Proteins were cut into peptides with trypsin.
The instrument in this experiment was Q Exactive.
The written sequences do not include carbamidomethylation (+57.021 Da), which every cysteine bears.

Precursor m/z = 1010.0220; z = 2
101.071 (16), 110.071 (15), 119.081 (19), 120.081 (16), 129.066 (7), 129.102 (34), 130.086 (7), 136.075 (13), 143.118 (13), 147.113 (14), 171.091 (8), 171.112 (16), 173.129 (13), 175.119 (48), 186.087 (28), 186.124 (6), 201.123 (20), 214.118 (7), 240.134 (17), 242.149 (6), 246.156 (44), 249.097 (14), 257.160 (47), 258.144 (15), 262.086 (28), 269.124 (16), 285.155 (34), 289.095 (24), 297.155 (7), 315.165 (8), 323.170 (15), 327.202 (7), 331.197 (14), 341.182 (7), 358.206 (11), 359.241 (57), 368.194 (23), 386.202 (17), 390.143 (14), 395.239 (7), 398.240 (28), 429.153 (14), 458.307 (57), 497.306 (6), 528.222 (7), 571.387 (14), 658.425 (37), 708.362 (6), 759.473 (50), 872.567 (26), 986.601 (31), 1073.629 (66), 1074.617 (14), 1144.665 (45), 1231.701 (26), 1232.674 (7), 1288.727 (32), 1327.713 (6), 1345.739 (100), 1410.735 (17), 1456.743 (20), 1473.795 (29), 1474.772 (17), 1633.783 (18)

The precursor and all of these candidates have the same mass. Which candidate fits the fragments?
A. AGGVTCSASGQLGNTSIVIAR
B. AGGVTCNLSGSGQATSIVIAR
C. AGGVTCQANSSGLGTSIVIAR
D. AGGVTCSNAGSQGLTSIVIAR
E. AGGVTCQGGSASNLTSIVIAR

E
Matched ions (b and y): 12 for A, 12 for B, 15 for C, 14 for D and 19 for E.

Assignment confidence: 0.99
Ion assignments:
101.071,a2+
129.066,b2+
173.129,int. VT-CO
175.119,y1+
186.087,b3+
201.123,int. VT
214.118,int. GGV
240.134,int. GVT-H2O
246.156,y2+
257.160,a4+
258.144,int. GVT
262.086,int. TC
285.155,b4+
289.095,int. CQ
297.155,int. SNL-H2O
315.165,int. SNL
358.206,a5+
359.241,y3+
368.194,b5-H2O+
386.202,b5+
390.143,int. TCQ
458.307,y4+
528.222,b6-H2O+
571.387,y5+
658.425,y6+
759.473,y7+
872.567,y8+
986.601,y9+
1073.629,y10+
1144.665,y11+
1231.701,y12+
1288.727,y13+
1327.713,y14-H2O+
1345.739,y14+
1473.795,y15+